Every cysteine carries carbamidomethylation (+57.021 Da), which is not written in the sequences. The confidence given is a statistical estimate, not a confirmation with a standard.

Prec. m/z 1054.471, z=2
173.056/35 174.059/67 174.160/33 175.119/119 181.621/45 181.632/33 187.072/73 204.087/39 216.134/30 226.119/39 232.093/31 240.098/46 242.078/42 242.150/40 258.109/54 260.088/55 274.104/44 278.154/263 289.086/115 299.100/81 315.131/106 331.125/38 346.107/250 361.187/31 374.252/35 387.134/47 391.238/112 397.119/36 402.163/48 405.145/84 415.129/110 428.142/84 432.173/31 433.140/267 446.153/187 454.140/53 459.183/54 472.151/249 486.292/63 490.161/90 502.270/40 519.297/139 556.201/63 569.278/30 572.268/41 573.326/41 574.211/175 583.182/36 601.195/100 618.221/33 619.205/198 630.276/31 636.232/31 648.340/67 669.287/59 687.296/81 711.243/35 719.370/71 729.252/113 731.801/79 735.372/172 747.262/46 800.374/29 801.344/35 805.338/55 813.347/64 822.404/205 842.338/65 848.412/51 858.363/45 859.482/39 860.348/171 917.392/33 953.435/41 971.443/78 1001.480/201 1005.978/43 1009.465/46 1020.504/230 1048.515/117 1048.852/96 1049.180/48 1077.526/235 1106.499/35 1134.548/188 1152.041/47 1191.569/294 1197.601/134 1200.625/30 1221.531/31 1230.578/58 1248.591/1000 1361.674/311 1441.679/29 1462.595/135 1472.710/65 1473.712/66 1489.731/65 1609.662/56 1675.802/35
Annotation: 173.056 (int DG), 174.059 (b1), 187.072 (int GE), 240.098 (int EQ-H2O), 242.078 (int DGS-H2O), 242.150 (int QL), 258.109 (int EQ), 260.088 (int DGS), 274.104 (int SGE), 278.154 (y2), 289.086 (b2), 315.131 (int GEQ), 331.125 (int GSGE), 346.107 (b3), 391.238 (y3), 402.163 (int SGEQ), 405.145 (a4), 415.129 (b4-H2O), 432.173 (int SSEQ), 433.140 (b4), 472.151 (b5-H2O), 490.161 (b5), 502.270 (y4-NH3), 519.297 (y4), 601.195 (b6-H2O), 619.205 (b6), 630.276 (int PTSSEQ), 648.340 (y5), 729.252 (b7-H2O), 735.372 (y6), 747.262 (b7), 822.404 (y7), 842.338 (b8-H2O), 860.348 (b8), 1020.504 (y9), 1077.526 (y10), 1134.548 (y11), 1191.569 (y12), 1230.578 (y13-H2O), 1248.591 (y13), 1361.674 (y14), 1472.710 (y15-NH3), 1473.712 (y15-NH3 M+1), 1489.731 (y15), 1675.802 (y17)
Shortlist:
1. (ac)-MDGSGEQLGGGGPTSSEQIMK - 99%
Modifications: acetylation on the N-terminus
Chemical formula: C84H138N24O35S2
Bond coverage: 18 of 20
Source protein: Apoptosis regulator BAX (Bax, A1E3K3)
Position in protein: 1-21
Protein's organism: Cricetulus griseus
Precursor neutral mass: 2106.927 Da
Order not fixed by the main ion series: P13-T14, M20-K21

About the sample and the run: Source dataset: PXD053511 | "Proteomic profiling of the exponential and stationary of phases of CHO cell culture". Sample source (organism): Cricetulus griseus. Experimental condition: strain: CHO-K1GS (non-antibody producing); material: cell pellet; medium: CD FortiCHO with 4 mM L-glutamine; treatment: cycloheximide before harvest; dose: 100 µg/ml for 5 min; time: 96 h (exponential phase). Proteolytic enzyme: trypsin. Setup: Orbitrap Eclipse, HCD.